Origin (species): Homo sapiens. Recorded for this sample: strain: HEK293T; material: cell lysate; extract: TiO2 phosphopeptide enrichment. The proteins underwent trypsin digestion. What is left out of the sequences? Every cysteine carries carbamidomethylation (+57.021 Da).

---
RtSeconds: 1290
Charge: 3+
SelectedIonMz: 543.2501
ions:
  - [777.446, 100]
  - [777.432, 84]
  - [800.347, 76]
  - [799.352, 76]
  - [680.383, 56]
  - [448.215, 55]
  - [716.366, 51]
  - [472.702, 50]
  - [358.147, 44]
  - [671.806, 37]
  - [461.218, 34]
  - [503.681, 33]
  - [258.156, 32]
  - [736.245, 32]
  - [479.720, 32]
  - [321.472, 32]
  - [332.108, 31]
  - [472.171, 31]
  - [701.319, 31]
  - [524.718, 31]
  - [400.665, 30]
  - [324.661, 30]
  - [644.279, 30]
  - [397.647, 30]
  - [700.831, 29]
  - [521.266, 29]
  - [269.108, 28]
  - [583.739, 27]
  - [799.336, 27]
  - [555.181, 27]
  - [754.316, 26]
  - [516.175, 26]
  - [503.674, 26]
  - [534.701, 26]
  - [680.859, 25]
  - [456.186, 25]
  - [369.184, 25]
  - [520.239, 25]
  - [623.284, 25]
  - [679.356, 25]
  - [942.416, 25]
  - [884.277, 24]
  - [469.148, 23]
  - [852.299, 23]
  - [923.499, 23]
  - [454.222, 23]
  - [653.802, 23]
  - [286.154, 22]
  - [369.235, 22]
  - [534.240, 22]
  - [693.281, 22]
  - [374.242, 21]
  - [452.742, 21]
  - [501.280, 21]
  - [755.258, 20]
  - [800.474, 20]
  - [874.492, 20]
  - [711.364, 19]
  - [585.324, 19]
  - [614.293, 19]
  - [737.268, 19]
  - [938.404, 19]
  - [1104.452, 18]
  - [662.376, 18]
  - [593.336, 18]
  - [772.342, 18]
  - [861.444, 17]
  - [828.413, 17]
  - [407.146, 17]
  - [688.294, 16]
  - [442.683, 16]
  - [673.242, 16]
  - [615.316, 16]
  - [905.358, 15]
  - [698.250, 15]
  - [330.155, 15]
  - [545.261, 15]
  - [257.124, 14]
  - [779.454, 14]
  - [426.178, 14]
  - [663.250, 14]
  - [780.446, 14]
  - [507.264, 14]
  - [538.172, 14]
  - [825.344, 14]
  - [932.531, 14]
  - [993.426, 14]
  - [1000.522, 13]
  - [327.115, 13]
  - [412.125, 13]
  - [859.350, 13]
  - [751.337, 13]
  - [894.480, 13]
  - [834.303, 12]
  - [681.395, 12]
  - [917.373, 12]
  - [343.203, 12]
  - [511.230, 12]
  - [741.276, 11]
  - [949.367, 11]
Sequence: GGGGGPAY[+79.9663]GPPPSLHAR (90%)
Formula: C68H103N22O23P
Calculated monoisotopic mass: 1626.7304 Da
Precursor mass error: -1.2 ppm
Share of listed intensity explained: 12%
Backbone bonds with an ion: 5 of 16
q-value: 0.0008
Species: Homo sapiens
Residues the ladder does not order: A7-G9, P12-R17
Explained peaks:
614.293 → y11-H2O^2
623.284 → y11^2
662.376 → y6-H2O
671.806 → y12^2
680.383 → y6
736.245 → b9-H2O
777.432 → y7
874.492 → y8